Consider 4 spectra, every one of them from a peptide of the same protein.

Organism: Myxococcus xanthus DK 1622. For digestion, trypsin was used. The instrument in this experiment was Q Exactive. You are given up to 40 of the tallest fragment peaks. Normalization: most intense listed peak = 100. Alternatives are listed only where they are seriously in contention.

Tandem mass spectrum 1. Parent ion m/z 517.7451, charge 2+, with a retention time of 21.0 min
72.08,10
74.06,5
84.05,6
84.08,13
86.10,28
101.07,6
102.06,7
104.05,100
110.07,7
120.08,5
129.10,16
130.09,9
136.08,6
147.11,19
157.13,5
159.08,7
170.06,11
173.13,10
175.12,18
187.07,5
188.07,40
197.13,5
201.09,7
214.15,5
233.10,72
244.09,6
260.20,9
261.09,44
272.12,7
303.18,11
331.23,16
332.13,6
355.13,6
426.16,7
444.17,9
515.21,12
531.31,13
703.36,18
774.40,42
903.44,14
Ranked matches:
1. MEAGDAEALK [near certain]
Assigned peaks:
72.08,10 = none
74.06,5 = none
84.05,6 = imm E-18
84.08,13 = imm K-17
86.10,28 = imm L/I
101.07,6 = none
102.06,7 = imm E
104.05,100 = imm M
110.07,7 = none
120.08,5 = none
129.10,16 = y1-18
130.09,9 = y1-17
136.08,6 = none
147.11,19 = y1
157.13,5 = none
159.08,7 = internal-DA-28
170.06,11 = none
173.13,10 = none
175.12,18 = none
187.07,5 = internal-DA
188.07,40 = none
197.13,5 = none
201.09,7 = internal-EA
214.15,5 = none
233.10,72 = a2
244.09,6 = internal-AGD
260.20,9 = y2
261.09,44 = b2
272.12,7 = internal-AEA
303.18,11 = none
331.23,16 = y3
332.13,6 = b3
355.13,6 = none
426.16,7 = none
444.17,9 = none
515.21,12 = none
531.31,13 = y5
703.36,18 = y7
774.40,42 = y8
903.44,14 = y9

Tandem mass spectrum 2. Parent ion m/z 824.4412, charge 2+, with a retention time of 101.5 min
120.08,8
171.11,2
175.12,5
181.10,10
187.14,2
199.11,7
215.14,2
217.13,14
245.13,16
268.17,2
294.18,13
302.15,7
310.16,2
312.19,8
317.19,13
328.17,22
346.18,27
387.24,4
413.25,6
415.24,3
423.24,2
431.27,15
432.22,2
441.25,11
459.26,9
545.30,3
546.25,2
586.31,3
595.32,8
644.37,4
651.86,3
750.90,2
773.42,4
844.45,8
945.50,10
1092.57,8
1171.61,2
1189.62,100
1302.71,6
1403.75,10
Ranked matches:
1. FPTLPFTAEVIDAAR [near certain]
Assigned peaks:
120.08,8 = imm F
171.11,2 = internal-PT-28
175.12,5 = y1
181.10,10 = internal-PT-18
187.14,2 = internal-TL-28
199.11,7 = internal-PT
215.14,2 = internal-TL
217.13,14 = a2
245.13,16 = b2
268.17,2 = none
294.18,13 = internal-PTL-18
302.15,7 = none
310.16,2 = none
312.19,8 = internal-PTL
317.19,13 = y3
328.17,22 = b3-18
346.18,27 = b3
387.24,4 = none
413.25,6 = none
415.24,3 = none
423.24,2 = none
431.27,15 = a4
432.22,2 = y4
441.25,11 = b4-18
459.26,9 = b4
545.30,3 = y5
546.25,2 = none
586.31,3 = y11-18(2+)
595.32,8 = y11(2+)
644.37,4 = y6
651.86,3 = y12(2+)
750.90,2 = y14(2+)
773.42,4 = y7
844.45,8 = y8
945.50,10 = y9
1092.57,8 = y10
1171.61,2 = y11-18
1189.62,100 = y11
1302.71,6 = y12
1403.75,10 = y13

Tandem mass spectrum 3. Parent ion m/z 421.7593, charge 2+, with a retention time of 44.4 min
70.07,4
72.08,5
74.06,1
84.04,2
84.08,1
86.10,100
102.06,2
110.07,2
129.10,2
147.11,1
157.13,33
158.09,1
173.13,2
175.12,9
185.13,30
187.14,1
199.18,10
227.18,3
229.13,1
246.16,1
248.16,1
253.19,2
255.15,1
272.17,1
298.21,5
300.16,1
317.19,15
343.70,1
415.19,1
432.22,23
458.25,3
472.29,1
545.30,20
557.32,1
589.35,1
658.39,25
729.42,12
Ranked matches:
1. LALIDAAR [near certain]
Assigned peaks:
70.07,4 = none
72.08,5 = none
74.06,1 = none
84.04,2 = none
84.08,1 = none
86.10,100 = imm L/I
102.06,2 = none
110.07,2 = none
129.10,2 = none
147.11,1 = none
157.13,33 = a2
158.09,1 = y1-17
173.13,2 = none
175.12,9 = y1
185.13,30 = b2
187.14,1 = none
199.18,10 = internal-LI-28
227.18,3 = internal-LI
229.13,1 = y2-17
246.16,1 = y2
248.16,1 = none
253.19,2 = none
255.15,1 = none
272.17,1 = none
298.21,5 = b3
300.16,1 = none
317.19,15 = y3
343.70,1 = none
415.19,1 = y4-17
432.22,23 = y4
458.25,3 = none
472.29,1 = none
545.30,20 = y5
557.32,1 = none
589.35,1 = none
658.39,25 = y6
729.42,12 = y7

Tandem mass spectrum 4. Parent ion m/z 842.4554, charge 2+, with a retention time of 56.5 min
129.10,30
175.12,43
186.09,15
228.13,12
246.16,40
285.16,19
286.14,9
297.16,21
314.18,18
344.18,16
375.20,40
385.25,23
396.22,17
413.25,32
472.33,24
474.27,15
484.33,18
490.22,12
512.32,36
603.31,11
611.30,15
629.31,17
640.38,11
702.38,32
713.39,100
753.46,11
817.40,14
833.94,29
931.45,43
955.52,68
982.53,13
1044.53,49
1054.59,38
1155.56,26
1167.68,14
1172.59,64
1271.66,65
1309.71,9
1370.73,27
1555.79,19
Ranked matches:
1. KGQVVQLNDVLDEAR [near certain]
Assigned peaks:
129.10,30 = none
175.12,43 = y1
186.09,15 = internal-GQ
228.13,12 = internal-QV
246.16,40 = y2
285.16,19 = internal-GQV
286.14,9 = none
297.16,21 = b3-17
314.18,18 = b3
344.18,16 = none
375.20,40 = y3
385.25,23 = a4
396.22,17 = b4-17
413.25,32 = b4
472.33,24 = none
474.27,15 = none
484.33,18 = none
490.22,12 = y4
512.32,36 = b5
603.31,11 = y5
611.30,15 = none
629.31,17 = none
640.38,11 = b6
702.38,32 = y6
713.39,100 = none
753.46,11 = b7
817.40,14 = y7
833.94,29 = precursor-17(2+)
931.45,43 = y8
955.52,68 = none
982.53,13 = b9
1044.53,49 = y9
1054.59,38 = none
1155.56,26 = y10-17
1167.68,14 = none
1172.59,64 = y10
1271.66,65 = y11
1309.71,9 = b12
1370.73,27 = y12
1555.79,19 = y14

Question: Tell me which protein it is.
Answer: Arginine--tRNA ligase (argS, Q1D785).

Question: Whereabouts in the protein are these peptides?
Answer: FPTLPFTAEVIDAAR (86-100), MEAGDAEALK (219-228), KGQVVQLNDVLDEAR (374-388), LALIDAAR (548-555).

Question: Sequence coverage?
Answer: 48 of the 573 residues, or 8%.